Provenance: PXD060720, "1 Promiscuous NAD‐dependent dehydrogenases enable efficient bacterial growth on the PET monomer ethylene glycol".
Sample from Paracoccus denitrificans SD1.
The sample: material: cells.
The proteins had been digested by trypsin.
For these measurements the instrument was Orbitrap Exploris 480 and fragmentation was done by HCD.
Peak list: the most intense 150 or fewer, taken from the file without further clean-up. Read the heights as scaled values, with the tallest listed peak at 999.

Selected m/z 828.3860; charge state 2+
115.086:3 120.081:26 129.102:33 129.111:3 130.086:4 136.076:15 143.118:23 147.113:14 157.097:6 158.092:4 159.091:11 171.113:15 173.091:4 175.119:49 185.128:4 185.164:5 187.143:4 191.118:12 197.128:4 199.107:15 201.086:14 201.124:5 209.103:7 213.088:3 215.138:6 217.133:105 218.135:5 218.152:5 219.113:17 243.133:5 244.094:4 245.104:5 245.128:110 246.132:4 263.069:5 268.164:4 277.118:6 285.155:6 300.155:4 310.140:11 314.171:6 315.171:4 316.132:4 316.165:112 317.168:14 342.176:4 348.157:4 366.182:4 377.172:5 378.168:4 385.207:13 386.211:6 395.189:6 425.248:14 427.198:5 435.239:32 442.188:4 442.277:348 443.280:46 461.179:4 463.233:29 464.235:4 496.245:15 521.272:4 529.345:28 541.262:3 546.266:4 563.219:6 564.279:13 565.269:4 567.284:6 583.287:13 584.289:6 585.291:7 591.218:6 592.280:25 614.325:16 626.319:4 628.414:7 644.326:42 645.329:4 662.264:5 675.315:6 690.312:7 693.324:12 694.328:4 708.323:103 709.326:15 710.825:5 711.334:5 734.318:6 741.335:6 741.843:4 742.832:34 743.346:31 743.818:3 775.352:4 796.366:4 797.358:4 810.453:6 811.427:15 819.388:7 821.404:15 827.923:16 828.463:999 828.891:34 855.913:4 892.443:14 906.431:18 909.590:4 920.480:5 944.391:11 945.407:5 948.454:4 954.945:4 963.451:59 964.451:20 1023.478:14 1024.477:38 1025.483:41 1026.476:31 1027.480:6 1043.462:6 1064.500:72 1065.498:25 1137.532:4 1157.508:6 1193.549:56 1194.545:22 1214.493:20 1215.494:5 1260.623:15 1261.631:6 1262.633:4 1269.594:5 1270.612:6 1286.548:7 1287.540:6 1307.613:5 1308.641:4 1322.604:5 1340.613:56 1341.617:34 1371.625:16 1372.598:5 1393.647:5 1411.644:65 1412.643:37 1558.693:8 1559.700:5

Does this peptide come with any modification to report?
No modification to report.

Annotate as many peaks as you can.
ion	m/z
y1 +R	175.119
y4 +PGI	442.277
y6 +GD	614.325
y8 +YE	906.431
y9 +G	963.451
y10 +T	1064.500
y11 +E	1193.549
y12 +F	1340.613
y13 +A	1411.644
b2 +PF	245.128
b3 +A	316.165
b4 +F	463.233
b5 +E	592.280
b6 +T	693.324
b11	1214.493
y1-NH3	158.092
y4-NH3	425.248
y12-H2O	1322.604
y13-H2O	1393.647
b6-H2O	675.315
a2	217.133
a4	435.239
a5	564.279
precursor-H2O++	819.388
int GI-CO	143.118
int GI	171.113
int FA-CO	191.118
int DP	213.088
int FA	219.113
int PGI	268.164
int FE	277.118
int AFE	348.157
int FAF	366.182
int FET	378.168
immonium F	120.081
immonium Y	136.076
a2 isotope	218.135
b2 isotope	246.132
b3 isotope	317.168
y4 isotope	443.280
b4 isotope	464.235
b6 isotope	694.328
y9 isotope	964.451
y10 isotope	1065.498
y11 isotope	1194.545
b11 isotope	1215.494
y12 isotope	1341.617
y13 isotope	1412.643

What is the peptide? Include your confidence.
{"PFAFETGYEGDPGIR": "99%"}

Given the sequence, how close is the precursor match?
Calc. m/z 828.3886, error -3.2 ppm.

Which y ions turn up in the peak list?
y1, y4, y6, y8, y9, y10, y11, y12 and y13.

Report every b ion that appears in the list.
b2, b3, b4, b5, b6 and b11.

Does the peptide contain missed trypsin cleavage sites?
No missed sites.